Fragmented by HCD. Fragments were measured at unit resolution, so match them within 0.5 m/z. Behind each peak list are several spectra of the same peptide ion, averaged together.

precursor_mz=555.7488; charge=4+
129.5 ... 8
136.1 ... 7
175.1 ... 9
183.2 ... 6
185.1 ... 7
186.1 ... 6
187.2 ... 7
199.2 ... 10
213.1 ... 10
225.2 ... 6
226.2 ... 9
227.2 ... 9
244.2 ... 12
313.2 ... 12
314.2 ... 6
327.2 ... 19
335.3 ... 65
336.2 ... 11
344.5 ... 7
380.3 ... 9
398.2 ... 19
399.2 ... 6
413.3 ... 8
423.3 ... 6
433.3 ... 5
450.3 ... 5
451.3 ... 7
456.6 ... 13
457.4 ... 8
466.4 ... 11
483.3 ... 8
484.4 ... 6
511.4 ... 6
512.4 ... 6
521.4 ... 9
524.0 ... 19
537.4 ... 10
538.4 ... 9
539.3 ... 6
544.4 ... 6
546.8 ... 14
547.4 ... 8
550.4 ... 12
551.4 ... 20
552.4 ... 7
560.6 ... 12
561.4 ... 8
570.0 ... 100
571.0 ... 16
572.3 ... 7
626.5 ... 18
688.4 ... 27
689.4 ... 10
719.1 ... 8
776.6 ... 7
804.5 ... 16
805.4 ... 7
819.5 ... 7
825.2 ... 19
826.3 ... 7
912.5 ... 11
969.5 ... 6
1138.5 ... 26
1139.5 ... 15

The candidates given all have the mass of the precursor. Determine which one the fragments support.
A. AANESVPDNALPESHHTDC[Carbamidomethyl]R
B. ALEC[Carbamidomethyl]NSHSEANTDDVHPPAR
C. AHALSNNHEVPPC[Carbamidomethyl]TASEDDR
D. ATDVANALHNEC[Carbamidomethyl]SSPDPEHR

It is A, AANESVPDNALPESHHTDC[Carbamidomethyl]R. Matched b and y ions per candidate: 21 for A, 11 for B, 4 for C and 6 for D.

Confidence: 99%
Marked peaks: 175.1 is y(1) | 335.3 is y(2) | 413.3 is y(6)^2+ | 433.3 is y(3)-NH3 | 450.3 is y(3) | 521.4 is y(8)^2+ | 550.4 is y(14)^3+ | 570.0 is y(9)^2+ | 572.3 is b(6) | 626.5 is y(10)^2+ | 688.4 is y(5) | 689.4 is y(5) iso1 | 719.1 is y(12)^2+ | 776.6 is y(13)^2+ | 825.2 is y(14)^2+ | 912.5 is y(7) | 969.5 is b(10) | 1138.5 is y(9) | 1139.5 is y(9) iso1